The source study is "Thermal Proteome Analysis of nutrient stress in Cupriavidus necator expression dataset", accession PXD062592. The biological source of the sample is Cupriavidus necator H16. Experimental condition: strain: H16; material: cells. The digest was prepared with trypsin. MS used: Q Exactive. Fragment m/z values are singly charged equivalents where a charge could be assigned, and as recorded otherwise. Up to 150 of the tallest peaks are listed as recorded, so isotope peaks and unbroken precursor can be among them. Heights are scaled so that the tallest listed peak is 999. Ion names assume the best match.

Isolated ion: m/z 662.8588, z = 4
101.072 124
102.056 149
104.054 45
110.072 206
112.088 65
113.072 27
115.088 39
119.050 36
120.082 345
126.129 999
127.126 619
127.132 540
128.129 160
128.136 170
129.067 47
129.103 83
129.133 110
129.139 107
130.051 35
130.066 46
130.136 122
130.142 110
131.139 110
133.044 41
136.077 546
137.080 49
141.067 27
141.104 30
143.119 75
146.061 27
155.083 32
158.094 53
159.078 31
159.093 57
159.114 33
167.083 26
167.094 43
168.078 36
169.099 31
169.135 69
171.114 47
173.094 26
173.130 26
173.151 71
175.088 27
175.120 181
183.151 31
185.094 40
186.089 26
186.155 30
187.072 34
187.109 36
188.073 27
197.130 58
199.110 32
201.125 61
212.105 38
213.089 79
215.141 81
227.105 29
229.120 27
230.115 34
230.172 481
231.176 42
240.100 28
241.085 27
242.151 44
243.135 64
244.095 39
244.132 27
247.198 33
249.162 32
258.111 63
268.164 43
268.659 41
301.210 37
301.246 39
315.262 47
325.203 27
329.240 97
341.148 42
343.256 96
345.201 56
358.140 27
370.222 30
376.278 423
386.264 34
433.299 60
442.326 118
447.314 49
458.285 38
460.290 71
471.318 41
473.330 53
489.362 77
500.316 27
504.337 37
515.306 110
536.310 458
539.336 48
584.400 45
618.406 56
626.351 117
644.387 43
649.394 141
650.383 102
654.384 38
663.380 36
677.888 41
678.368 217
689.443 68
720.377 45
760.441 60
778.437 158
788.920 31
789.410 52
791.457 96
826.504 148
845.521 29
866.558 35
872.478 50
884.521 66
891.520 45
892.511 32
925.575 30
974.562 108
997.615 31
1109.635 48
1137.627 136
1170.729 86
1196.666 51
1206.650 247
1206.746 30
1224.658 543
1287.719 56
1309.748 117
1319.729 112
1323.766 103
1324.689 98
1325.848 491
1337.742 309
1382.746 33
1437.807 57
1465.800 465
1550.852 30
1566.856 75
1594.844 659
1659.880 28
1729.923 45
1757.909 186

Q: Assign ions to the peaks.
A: 101.072: imm. Q; 102.056: imm. E; 126.129: tag reporter; 127.126: tag reporter; 127.132: tag reporter; 128.129: tag reporter; 128.136: tag reporter; 129.133: tag reporter; 129.139: tag reporter; 130.136: tag reporter; 130.142: tag reporter; 131.139: tag reporter; 133.044: imm. C(cam); 136.077: imm. Y; 137.080: imm. Y isotope; 173.130: int SI-CO; 201.125: int SI; 215.141: int LE-CO; 230.115: int QE-CO; 230.172: intact tag; 231.176: intact tag isotope; 240.100: int QE-H2O; 242.151: int IQ; 243.135: int LE; 258.111: int QE; 268.659: y2++; 325.203: y3++; 376.278: y1; 536.310: y2; 649.394: y3; 778.437: y4; 788.920: b9-H2O++; 789.410: b9-NH3++; 845.521: b3; 891.520: y5; 974.562: b4; 1109.635: a5; 1137.627: b5; 1196.666: a6; 1206.650: b6-H2O; 1224.658: b6; 1309.748: a7; 1319.729: b7-H2O; 1337.742: b7; 1437.807: a8; 1465.800: b8; 1566.856: a9; 1594.844: b9; 1729.923: a10; 1757.909: b10

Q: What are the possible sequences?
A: (+229.16)-K(+229.16)EEEYSIQEYLEIC(+57.02)K(+229.16) [confident, 99%]

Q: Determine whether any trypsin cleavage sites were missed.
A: Yes: after K1 (1 in all).

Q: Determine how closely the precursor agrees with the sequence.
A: Calculation gives m/z 662.8579, hence an error of +1.4 ppm.